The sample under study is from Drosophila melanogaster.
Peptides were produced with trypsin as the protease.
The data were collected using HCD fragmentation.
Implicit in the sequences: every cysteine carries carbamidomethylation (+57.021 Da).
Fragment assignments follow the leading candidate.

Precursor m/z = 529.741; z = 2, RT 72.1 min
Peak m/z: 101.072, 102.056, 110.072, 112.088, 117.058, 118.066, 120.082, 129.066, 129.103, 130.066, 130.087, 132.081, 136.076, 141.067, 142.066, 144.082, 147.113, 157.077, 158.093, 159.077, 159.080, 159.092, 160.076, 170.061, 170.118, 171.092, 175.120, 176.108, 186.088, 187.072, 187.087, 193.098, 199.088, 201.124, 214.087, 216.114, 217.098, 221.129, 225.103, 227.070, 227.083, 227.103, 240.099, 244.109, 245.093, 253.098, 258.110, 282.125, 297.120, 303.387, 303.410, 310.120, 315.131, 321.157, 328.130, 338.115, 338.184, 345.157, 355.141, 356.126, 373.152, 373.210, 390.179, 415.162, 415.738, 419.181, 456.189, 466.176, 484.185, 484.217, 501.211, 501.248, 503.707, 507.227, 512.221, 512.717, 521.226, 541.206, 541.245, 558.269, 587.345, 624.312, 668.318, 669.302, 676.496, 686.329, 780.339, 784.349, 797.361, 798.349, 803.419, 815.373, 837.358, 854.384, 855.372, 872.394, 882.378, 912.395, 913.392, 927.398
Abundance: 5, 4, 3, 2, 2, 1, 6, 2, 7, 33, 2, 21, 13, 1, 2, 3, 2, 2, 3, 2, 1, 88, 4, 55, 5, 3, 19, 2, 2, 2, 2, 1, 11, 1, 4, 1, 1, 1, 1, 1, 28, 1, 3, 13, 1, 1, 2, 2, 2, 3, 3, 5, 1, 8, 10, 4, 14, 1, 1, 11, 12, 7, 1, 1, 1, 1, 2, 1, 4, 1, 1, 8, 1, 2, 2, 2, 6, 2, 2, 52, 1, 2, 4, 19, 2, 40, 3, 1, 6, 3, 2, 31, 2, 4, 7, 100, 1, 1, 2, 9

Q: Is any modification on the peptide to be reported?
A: No.

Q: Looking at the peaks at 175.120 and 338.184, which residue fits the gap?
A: A difference of 163.064 is observed; it matches tyrosine (Y), residue mass 163.063.

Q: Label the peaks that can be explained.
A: 175.12 = y(1) | 338.18 = y(2) | 501.25 = y(3) | 558.27 = y(4) | 686.33 = y(5) | 815.37 = y(6) | 872.39 = y(7) | 244.11 = b(2) | 373.15 = b(3) | 501.21 = b(4) | 158.09 = y(1)-NH3 | 321.16 = y(2)-NH3 | 484.22 = y(3)-NH3 | 541.25 = y(4)-NH3 | 669.30 = y(5)-NH3 | 797.36 = y(6)-H2O | 798.35 = y(6)-NH3 | 854.38 = y(7)-H2O | 855.37 = y(7)-NH3 | 355.14 = b(3)-H2O | 484.19 = b(4)-NH3 | 541.21 = b(5)-NH3 | 216.11 = a(2) | 345.16 = a(3) | 521.23 = prec-NH3 2+ | 159.08 = internal GE-CO | 186.09 = internal QG | 187.07 = internal GE | 240.10 = internal EQ-H2O | 258.11 = internal EQ | 297.12 = internal GEQ-H2O | 315.13 = internal GEQ | 101.07 = Imm-Q | 102.06 = Imm-E | 112.09 = Imm-R-NH3 | 136.08 = Imm-Y | 159.09 = Imm-W

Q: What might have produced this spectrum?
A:
1. WGEQGYYR, 0.99